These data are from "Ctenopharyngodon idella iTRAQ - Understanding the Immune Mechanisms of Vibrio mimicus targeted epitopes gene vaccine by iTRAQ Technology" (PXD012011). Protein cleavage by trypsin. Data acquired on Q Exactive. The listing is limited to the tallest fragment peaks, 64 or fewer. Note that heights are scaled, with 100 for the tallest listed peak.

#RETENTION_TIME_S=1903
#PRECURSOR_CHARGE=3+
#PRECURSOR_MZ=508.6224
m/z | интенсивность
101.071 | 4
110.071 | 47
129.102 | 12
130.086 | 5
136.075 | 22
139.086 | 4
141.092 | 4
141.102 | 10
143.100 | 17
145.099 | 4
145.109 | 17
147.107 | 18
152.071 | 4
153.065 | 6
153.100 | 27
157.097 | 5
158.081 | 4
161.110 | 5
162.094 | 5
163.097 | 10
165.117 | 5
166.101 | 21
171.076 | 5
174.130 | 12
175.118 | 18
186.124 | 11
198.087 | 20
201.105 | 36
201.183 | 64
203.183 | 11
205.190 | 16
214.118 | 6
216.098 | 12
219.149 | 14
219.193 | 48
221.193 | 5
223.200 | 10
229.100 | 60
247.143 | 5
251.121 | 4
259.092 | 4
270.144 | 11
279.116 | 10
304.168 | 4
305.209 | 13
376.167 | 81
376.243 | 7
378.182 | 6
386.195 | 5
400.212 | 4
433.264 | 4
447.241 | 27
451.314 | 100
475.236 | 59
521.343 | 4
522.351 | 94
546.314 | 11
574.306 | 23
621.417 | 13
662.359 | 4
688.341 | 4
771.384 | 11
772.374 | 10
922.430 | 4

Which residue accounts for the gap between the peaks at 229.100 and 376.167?
The peaks are 147.067 apart, matching phenylalanine (F) with residue mass 147.068.

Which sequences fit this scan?
PMFVVNTNVAK[iTRAQ8plex] [almost certain, 99%]

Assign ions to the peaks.
- 186.124: internal-VN-CO
- 198.087: internal-NT-H2O
- 201.105: a2
- 214.118: internal-VN
- 216.098: internal-NT
- 219.149: internal-FV-CO
- 229.100: b2
- 247.143: internal-FV
- 251.121: internal-MF-CO
- 279.116: internal-MF
- 305.209: tag ion
- 376.167: b3
- 378.182: internal-MFV
- 447.241: a4
- 451.314: y1
- 475.236: b4
- 522.351: y2
- 574.306: b5
- 621.417: y3
- 688.341: b6
- 771.384: b7-H2O
- 772.374: b7-NH3

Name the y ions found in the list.
y1, y2 and y3.